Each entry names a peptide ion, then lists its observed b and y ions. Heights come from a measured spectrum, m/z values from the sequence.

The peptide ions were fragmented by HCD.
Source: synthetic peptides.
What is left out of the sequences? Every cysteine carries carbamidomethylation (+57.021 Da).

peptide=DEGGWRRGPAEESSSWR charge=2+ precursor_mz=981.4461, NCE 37
175.119,999 y1
951.417,639 y8
923.933,619 y16^2
1105.491,599 y10
622.294,370 y5
894.390,370 b16^2
751.337,320 y6
859.411,240 y15^2
880.380,230 y7
302.098,210 b3
361.198,170 y2
1048.469,170 y9
448.230,140 y3
359.120,130 b4

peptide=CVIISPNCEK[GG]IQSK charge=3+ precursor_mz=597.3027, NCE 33
609.301,999 y9^2
260.106,799 b2
652.817,519 y10^2
373.190,330 b3
234.145,300 y2
717.425,290 y5
1006.499,240 y7
475.287,230 y4
362.203,200 y3
1217.594,200 y9
147.113,190 y1
846.468,170 y6
1120.542,150 y8
1304.626,140 y10
573.307,110 b5
560.774,80 y8^2
709.359,70 y11^2
486.274,60 b4
503.753,50 y7^2
815.435,40 y13^2
765.901,20 y12^2
944.433,20 b8

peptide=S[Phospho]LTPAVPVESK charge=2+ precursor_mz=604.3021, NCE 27
826.467,999 y8
559.309,430 y5
382.137,270 b3
413.737,240 y8^2
281.090,140 b2
234.145,100 y2
729.414,100 y7
464.261,90 y9^2
658.377,70 y6
147.113,60 y1
927.515,50 y9

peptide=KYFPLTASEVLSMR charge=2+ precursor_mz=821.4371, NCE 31
821.456,999 b7
1203.640,350 y11
675.858,110 y12^2
439.234,100 b3
993.503,100 y9
1350.709,80 y12
892.456,60 y8
1106.587,50 y10
602.324,40 y11^2
1513.772,40 y13
175.119,30 y1
411.231,30 b7^2
292.166,20 b2
605.344,20 y5
734.387,20 y6

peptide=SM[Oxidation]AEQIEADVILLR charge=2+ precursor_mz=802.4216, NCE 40
235.075,999 b2
613.440,899 y5
928.546,759 y8
175.119,539 y1
1041.630,539 y9
306.112,480 b3
799.504,450 y7
1169.689,330 y10
1369.769,320 y12
401.287,230 y3
1298.731,190 y11
728.466,170 y6
435.154,140 b4
514.371,140 y4
288.203,130 y2
563.213,50 b5

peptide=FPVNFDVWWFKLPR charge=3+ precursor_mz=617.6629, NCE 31
754.396,999 y11^2
660.419,659 y5
803.930,597 y12^2
846.498,432 y6
513.351,422 y4
245.128,309 b2
385.256,309 y3
272.172,257 y2
1032.578,257 y7
697.374,247 y10^2
852.456,237 y13^2
566.327,185 y8^2
330.713,154 y5^2
423.753,154 y6^2
516.793,154 y7^2
623.840,154 y9^2
819.404,134 b7
458.240,93 b4
720.335,93 b6
1005.483,82 b8
1246.673,72 y9
1131.646,62 y8
344.197,51 b3
175.119,41 y1
257.179,31 y4^2
605.308,31 b5
1393.742,21 y10

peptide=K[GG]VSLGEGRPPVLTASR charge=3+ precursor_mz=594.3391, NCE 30
720.402,999 y14^2
620.344,180 y12^2
769.936,140 y15^2
676.886,120 y13^2
342.214,60 b2
527.312,60 y10^2
840.494,30 y8
429.246,20 b3
591.833,20 y11^2
420.751,10 y8^2
471.262,10 b8^2
542.330,10 b4

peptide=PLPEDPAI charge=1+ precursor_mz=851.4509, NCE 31
641.314,999 y6
300.192,689 y3
552.266,350 b5
415.219,310 y4
211.144,180 b2
754.398,120 y7
437.239,80 b4
720.356,50 b7
203.139,40 y2